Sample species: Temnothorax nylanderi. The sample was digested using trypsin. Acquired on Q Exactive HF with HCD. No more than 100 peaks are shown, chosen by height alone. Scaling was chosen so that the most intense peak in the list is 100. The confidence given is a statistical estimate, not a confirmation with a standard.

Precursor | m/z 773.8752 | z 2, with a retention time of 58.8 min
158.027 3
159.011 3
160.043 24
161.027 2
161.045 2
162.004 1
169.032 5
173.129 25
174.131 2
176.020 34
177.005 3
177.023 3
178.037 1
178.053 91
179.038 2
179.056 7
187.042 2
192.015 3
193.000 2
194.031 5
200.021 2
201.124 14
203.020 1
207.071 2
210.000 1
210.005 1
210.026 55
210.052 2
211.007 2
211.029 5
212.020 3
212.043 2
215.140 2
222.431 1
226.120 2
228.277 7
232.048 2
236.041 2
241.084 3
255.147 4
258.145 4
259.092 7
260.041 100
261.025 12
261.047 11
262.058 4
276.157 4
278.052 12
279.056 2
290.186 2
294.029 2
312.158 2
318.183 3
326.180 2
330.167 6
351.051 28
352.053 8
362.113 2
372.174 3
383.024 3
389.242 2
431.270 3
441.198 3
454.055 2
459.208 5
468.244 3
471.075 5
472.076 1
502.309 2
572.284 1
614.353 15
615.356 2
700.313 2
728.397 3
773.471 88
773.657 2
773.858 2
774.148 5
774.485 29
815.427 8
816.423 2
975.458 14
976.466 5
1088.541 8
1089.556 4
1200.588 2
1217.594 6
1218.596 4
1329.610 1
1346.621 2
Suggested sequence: SLEELC[Carbamidomethyl]SNPQIEK
Reliability: 0.99
Alternatives: none close
Formula: C64H107N17O25S
Cleavages seen: 9 of 12
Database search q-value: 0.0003
Observed mass: 1545.736 Da
Order not shown by the fragments: S1-L2, P9-Q10, E12-K13
Fragment assignments: 173.129 -> a2; 614.353 -> y5; 975.458 -> y8; 201.124 -> b2; 815.427 -> y7; 1088.541 -> y9; 330.167 -> b3; 1217.594 -> y10; 976.466 -> y8 isotope; 459.208 -> b4; 276.157 -> y2; 258.145 -> y2-H2O; 1218.596 -> y10 isotope; 468.244 -> int(PQIE); 728.397 -> y6; 441.198 -> b4-H2O; 1346.621 -> y11; 816.423 -> y7 isotope; 615.356 -> y5 isotope; 174.131 -> a2 isotope; 312.158 -> b3-H2O; 389.242 -> y3; 362.113 -> int(C[Carbamidomethyl]SN); 1329.610 -> y11-NH3